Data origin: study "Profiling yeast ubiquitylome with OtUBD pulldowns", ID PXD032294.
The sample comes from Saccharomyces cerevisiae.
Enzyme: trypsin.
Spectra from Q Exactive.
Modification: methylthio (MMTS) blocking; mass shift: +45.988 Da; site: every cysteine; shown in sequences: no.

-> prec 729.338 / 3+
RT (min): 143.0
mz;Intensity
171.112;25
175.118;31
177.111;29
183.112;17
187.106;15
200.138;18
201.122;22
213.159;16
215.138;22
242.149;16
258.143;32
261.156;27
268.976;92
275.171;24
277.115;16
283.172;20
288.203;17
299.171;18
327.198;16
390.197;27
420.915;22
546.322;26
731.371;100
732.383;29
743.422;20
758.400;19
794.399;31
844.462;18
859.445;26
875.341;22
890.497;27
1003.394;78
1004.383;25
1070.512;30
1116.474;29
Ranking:
1. KFGYTCEQLFETM[+15.9949]SALQK: 0.90
Calculated monoisotopic mass: 2184.9894 Da; Matched intensity: 30%; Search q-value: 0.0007; Taxon: Saccharomyces cerevisiae; Measured neutral mass: 2184.992 Da
Marked peaks: b8 (1003.394); y2-NH3 (258.143); y7 (794.399); y9 (1070.512); b9 (1116.474); y5 (546.322); y8-CH4SO (859.445); y2 (275.171); b7 (875.341)